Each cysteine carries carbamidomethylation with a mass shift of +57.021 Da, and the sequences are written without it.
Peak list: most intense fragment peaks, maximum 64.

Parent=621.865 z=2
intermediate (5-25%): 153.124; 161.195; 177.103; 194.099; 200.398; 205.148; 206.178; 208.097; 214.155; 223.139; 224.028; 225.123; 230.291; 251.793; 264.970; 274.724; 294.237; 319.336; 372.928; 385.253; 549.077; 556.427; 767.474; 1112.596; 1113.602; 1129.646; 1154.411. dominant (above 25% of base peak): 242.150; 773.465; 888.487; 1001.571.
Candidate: IQLDFQLPIR
How sure: near certain
Matched intensity: 61%
Backbone bonds with an ion: 5 of 9
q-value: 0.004
Neutral mass: 1241.715 Da
Fragment assignments: 214.155: a2, 225.123: b2-NH3, 242.150: b2, 385.253: y3, 773.465: y6, 888.487: y7, 1001.571: y8, 1112.596: y9-NH3, 1129.646: y9

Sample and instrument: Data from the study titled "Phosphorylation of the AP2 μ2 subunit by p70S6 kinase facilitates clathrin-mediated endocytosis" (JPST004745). Sample species: Rattus rattus. enzyme=trypsin. Fragment spectra were generated by HCD and measured on LTQ Orbitrap Elite.